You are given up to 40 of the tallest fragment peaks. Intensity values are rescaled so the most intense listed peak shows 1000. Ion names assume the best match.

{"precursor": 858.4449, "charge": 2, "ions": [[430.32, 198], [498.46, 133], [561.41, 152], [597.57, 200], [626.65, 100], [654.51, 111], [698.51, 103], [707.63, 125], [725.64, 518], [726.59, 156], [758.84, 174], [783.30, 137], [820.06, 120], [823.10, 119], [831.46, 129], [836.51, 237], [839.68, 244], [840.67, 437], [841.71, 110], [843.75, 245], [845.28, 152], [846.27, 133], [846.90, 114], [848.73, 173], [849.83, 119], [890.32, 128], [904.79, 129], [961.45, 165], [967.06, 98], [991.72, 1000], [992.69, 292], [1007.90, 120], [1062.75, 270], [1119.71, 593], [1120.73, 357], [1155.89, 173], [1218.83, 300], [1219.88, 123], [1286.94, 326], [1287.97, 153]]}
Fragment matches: 430.32 is y4 | 561.41 is y5 | 991.72 is y9 | 1062.75 is y10 | 1119.71 is y11 | 1218.83 is y12 | 498.46 is b5 | 597.57 is b6 | 654.51 is b7 | 725.64 is b8 | 1155.89 is b12 | 1286.94 is b13 | 707.63 is b8-H2O | 626.65 is a7 | 726.59 is b8 isotope | 992.69 is y9 isotope | 1120.73 is y11 isotope | 1219.88 is y12 isotope | 1287.97 is b13 isotope
Suggested sequence: DAVVLVGAPDFAMPTGR - strong, 90%
Modifications: none; Calculated mass: 1714.8712 Da; Mass error: +2.3 ppm; Matched intensity: 61%; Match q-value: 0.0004

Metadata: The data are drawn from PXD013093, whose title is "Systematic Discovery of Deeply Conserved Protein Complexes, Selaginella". The analysed material came from Selaginella moellendorffii. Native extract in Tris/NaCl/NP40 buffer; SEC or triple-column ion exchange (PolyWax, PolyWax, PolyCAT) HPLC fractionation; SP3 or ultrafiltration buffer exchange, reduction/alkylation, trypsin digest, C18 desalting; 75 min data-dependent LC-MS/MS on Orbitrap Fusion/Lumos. Recorded for this sample: run type: fraction series; material: green tissue; extract: native protein extract, size exclusion chromatography; fraction: SEC fraction 33. The proteins had been digested by trypsin. Instrument of acquisition: Orbitrap Fusion Lumos. MS2 resolution: low (0.5 m/z tolerance).